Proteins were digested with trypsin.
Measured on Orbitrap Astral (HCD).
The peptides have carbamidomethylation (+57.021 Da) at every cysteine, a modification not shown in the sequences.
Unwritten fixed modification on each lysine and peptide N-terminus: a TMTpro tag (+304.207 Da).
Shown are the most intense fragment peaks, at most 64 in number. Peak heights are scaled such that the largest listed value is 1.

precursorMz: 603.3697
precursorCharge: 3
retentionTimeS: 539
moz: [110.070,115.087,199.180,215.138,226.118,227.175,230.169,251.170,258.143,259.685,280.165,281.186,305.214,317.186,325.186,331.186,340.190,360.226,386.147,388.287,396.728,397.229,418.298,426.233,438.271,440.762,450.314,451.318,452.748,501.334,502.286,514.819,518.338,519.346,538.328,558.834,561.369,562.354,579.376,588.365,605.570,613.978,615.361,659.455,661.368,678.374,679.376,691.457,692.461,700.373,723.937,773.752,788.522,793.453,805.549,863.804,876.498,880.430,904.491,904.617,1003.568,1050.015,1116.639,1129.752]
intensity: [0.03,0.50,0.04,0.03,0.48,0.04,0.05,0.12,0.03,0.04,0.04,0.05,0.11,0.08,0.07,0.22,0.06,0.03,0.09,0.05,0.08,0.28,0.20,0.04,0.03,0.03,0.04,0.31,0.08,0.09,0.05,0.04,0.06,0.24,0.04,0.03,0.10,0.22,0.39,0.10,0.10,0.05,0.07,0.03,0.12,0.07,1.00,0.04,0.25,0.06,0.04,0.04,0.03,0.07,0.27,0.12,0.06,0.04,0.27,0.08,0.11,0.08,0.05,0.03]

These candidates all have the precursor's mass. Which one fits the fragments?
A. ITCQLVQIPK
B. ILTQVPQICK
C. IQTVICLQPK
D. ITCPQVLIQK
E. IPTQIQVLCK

Answer: D (ITCPQVLIQK). Matched b and y ions stand at 5 for A, 2 for B, 2 for C, 11 for D and 2 for E.

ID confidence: near certain
Ion assignments: [(199.180, "int. LI-28"), (226.118, "int. PQ"), (227.175, "int. LI"), (305.214, "tag ion"), (325.186, "int. PQV"), (386.147, "int. CPQ"), (418.298, "b_1"), (438.271, "int. PQVL"), (451.318, "y_1"), (501.334, "b_2-18"), (519.346, "b_2"), (561.369, "y_2-18"), (562.354, "y_2-17"), (579.376, "y_2"), (661.368, "b_3-18"), (679.376, "b_3"), (692.461, "y_3"), (788.522, "y_4-17"), (805.549, "y_4"), (876.498, "a_5"), (904.491, "b_5"), (904.617, "y_5"), (1003.568, "b_6"), (1116.639, "b_7")]